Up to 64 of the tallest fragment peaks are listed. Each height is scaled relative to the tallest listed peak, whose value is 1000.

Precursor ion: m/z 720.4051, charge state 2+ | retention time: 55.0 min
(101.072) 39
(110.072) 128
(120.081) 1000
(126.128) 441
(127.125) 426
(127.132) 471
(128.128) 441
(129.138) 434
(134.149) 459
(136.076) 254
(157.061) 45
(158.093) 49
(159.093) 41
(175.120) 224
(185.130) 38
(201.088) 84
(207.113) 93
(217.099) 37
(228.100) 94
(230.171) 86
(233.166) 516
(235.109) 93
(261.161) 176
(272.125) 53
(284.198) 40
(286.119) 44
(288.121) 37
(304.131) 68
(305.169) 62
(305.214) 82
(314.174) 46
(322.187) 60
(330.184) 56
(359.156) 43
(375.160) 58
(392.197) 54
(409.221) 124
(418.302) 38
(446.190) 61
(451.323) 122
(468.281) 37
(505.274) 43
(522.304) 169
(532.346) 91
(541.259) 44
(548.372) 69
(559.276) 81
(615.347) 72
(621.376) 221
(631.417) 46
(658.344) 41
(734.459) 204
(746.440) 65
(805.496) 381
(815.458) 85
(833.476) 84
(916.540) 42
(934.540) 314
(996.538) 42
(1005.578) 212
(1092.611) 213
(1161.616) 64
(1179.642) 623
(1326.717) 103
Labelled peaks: 120.081: F immonium; 158.093: y1-NH3; 175.120: y1; 185.130: internal AL; 201.088: internal AE; 207.113: internal FS-CO; 217.099: internal FS-H2O; 233.166: a2; 235.109: internal FS; 261.161: b2; 272.125: internal AEA; 284.198: internal ALV; 288.121: internal SAE; 314.174: internal EAL; 322.187: y2; 330.184: b3-H2O; 359.156: internal SAEA; 392.197: y3-NH3; 409.221: y3; 505.274: y4-NH3; 522.304: y4; 621.376: y5; 734.459: y6; 805.496: y7; 934.540: y8; 1005.578: y9; 1092.611: y10; 1179.642: y11; 1326.717: y12
Candidates:
1. IFSSAEALVLSFR [0.99]
PTMs: none
Elemental formula: C67H106N16O19
Monoisotopic mass: 1438.7820 Da
Error: +9.5 ppm
Share of listed intensity explained: 53%
Bond coverage: 12 of 12
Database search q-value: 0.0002
Source protein: Ubiquitin-protein ligase E3A (Ube3a, O08759)
Protein's organism: Mus musculus
Observed mass: 1438.796 Da
Order taken from the database: none

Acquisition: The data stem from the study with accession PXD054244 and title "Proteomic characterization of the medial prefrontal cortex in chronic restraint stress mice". Source species: Mus musculus. Conditions of this sample: material: medial prefrontal cortex. Proteins were proteolysed with trypsin. The measurements were made on Orbitrap Fusion Lumos.